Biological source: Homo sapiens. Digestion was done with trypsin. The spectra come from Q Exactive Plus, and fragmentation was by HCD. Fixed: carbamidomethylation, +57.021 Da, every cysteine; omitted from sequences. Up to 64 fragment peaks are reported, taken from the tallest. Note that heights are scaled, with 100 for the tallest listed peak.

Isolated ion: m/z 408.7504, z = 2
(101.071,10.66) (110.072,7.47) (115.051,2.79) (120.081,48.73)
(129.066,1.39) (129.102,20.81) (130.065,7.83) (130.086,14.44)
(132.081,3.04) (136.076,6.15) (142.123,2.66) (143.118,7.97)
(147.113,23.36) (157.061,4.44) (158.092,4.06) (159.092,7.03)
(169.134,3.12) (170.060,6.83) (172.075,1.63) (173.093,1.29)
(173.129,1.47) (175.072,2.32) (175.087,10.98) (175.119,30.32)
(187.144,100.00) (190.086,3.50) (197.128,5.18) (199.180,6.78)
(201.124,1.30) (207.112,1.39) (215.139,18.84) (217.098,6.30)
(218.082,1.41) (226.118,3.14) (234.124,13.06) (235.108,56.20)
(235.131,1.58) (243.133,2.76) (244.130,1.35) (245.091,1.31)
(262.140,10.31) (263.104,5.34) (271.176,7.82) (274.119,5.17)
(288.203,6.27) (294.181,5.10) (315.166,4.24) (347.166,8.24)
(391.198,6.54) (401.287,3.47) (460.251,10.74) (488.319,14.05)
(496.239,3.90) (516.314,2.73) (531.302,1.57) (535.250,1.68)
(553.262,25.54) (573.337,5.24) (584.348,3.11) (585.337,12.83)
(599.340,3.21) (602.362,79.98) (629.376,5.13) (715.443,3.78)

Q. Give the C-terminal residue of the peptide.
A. Arginine, written R.

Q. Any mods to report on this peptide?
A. No, none to report.

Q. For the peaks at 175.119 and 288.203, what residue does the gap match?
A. The gap amounts to 113.084; the matching residue is leucine or isoleucine (L/I) at residue mass 113.084.

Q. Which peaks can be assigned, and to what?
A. 158.092 [y1-NH3]; 173.129 [int. SL-CO]; 175.119 [y1]; 187.144 [a2]; 197.128 [b2-H2O]; 201.124 [int. SL]; 215.139 [b2]; 271.176 [y2-NH3]; 288.203 [y2]; 315.166 [int. LNS]; 401.287 [y3]; 488.319 [y4]; 584.348 [y5-H2O]; 585.337 [y5-NH3]; 602.362 [y5]; 715.443 [y6]

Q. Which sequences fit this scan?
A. TLNSLLR - 0.99

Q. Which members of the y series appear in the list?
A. y1, y2, y3, y4, y5 and y6.